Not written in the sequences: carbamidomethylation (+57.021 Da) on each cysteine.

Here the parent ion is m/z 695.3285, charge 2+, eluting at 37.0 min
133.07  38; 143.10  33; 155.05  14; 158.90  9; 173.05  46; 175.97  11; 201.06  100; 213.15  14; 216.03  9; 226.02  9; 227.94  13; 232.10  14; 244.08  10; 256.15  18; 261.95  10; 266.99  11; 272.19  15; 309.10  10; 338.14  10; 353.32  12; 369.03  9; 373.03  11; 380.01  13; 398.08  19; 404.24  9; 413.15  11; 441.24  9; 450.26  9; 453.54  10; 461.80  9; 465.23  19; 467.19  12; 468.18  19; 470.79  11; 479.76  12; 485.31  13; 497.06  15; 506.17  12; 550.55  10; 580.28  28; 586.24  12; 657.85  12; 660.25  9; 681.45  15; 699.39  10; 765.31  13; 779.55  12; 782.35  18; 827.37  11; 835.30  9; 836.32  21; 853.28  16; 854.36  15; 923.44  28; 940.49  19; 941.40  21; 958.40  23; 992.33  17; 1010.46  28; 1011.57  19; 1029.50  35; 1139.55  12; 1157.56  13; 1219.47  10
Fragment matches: 992.33 (y11); 158.90 (b2 +TG); 256.15 (b3 +P); 398.08 (b5 +AA); 485.31 (b6 +S); 586.24 (b7 +T); 699.39 (b8 +L); 958.40 (b11 +SDG); 1029.50 (b12 +A); 201.06 (y2-H2O); 272.19 (y3-H2O); 309.10 (b4-H2O); 380.01 (b5-H2O); 467.19 (b6-H2O); 681.45 (b8-H2O); 940.49 (b11-H2O)
Leading candidate: TGPAASTLSDGAAAEA (confidence 99%)
PTMs: none | Formula: C56H92N16O25 | Calculated monoisotopic mass: 1388.6420 Da | Intensity explained: 32% | Backbone bonds with an ion: 8 of 15 | Termini: one end was not made by the enzyme

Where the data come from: For digestion, trypsin was used. MS2 fragmentation method: HCD. Fragments were measured at unit resolution, so match them within 0.5 m/z.